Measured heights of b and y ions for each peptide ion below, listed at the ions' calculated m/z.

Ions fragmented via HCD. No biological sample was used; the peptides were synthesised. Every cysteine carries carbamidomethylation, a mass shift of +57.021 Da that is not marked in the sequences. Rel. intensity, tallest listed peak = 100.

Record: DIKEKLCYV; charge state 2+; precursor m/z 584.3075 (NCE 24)
118.086	3	y1
229.118	14	b2
281.150	22	y2
357.213	3	b3
441.180	10	y3
444.236	6	b7^2
470.252	83	y7^2
486.256	7	b4
525.768	38	b8^2
526.794	100	y8^2
554.264	4	y4
614.351	5	b5
682.359	9	y5
727.435	8	b6
811.402	31	y6
887.466	15	b7
939.497	31	y7
1050.529	3	b8

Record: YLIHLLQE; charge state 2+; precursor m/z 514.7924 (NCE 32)
277.155	61	b2
320.694	3	b5^2
389.203	11	y3
390.239	3	b3
502.287	11	y4
527.298	100	b4
639.346	41	y5
640.382	83	b5
752.430	66	y6
865.514	25	y7

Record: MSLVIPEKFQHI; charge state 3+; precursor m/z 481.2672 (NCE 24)
132.102	2	y1
219.080	13	b2
269.161	3	y2
332.164	2	b3
431.232	2	b4
449.743	30	y7^2
506.285	19	y8^2
544.288	2	y4
555.819	14	y9^2
612.361	45	y10^2
655.877	100	y11^2
672.383	1	y5
801.425	2	y6
898.478	42	y7
1011.562	5	y8

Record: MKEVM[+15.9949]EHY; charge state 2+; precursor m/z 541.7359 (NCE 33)
182.081	11	y1
260.143	29	b2
319.140	43	y2
389.185	27	b3
448.183	13	y3
451.199	13	b7^2
476.216	56	y7^2
488.254	4	b4
595.218	20	y4
635.289	2	b5
694.286	36	y5
764.332	6	b6
823.329	100	y6
901.391	5	b7
951.424	25	y7

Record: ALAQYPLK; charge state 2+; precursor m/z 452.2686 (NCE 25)
147.113	4	y1
185.128	33	b2
256.166	2	b3
260.197	1	y2
357.250	16	y3
360.208	3	y6^2
416.750	6	y7^2
520.313	14	y4
648.372	11	y5
719.409	100	y6
832.493	4	y7

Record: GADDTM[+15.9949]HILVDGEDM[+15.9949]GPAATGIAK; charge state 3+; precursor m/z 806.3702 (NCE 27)
147.113	11	y1
218.150	26	y2
364.719	26	y8^2
388.255	21	y4
466.747	16	y10^2
485.719	11	b9^2
489.303	32	y5
524.261	16	y11^2
535.253	5	b10^2
560.340	26	y6
617.293	5	y13^2
631.377	11	y7
674.806	11	y14^2
724.340	5	y15^2
728.430	74	y8
743.312	16	b14^2
744.262	11	b7
785.452	100	y9
816.829	11	b15^2
845.340	5	b16^2
857.346	26	b8
932.487	21	y10
970.430	37	b9
1047.514	26	y11
1069.498	42	b10
1184.525	21	b11
1241.547	11	b12
1348.605	11	y14
1370.589	16	b13
1485.616	5	b14

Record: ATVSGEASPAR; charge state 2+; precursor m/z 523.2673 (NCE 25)
173.092	19	b2
175.119	1	y1
272.160	6	b3
343.209	11	y3
359.193	15	b4
387.691	4	y8^2
416.214	2	b5
430.241	20	y4
437.225	35	y9^2
487.749	5	y10^2
501.278	27	y5
545.257	3	b6
616.294	3	b7
630.321	14	y6
687.342	54	y7
703.326	1	b8
774.374	100	y8
873.442	28	y9

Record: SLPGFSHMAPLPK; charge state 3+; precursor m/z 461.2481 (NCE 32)
147.113	11	y1
201.123	20	b2
227.655	2	y4^2
244.166	100	y2
357.250	3	y3
397.223	9	y7^2
440.739	7	y8^2
454.302	19	y4
514.273	7	y9^2
525.340	16	y5
542.784	30	y10^2
591.310	53	y11^2
656.380	15	y6
793.439	8	y7
880.471	7	y8
1027.539	2	y9
1084.561	4	y10

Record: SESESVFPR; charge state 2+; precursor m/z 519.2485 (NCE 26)
175.119	2	y1
217.082	56	b2
272.172	13	y2
304.114	12	b3
411.211	3	y7^2
419.240	26	y3
433.157	3	b4
518.309	14	y4
520.189	1	b5
605.341	44	y5
734.383	18	y6
821.415	100	y7

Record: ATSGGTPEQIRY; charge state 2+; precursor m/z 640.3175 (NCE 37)
173.092	13	b2
182.081	9	y1
338.182	11	y2
374.167	2	b5
403.214	12	y6^2
451.266	7	y3
579.325	21	y4
708.367	14	y5
805.420	100	y6
906.468	7	y7
963.489	16	y8
1020.511	27	y9
1107.543	31	y10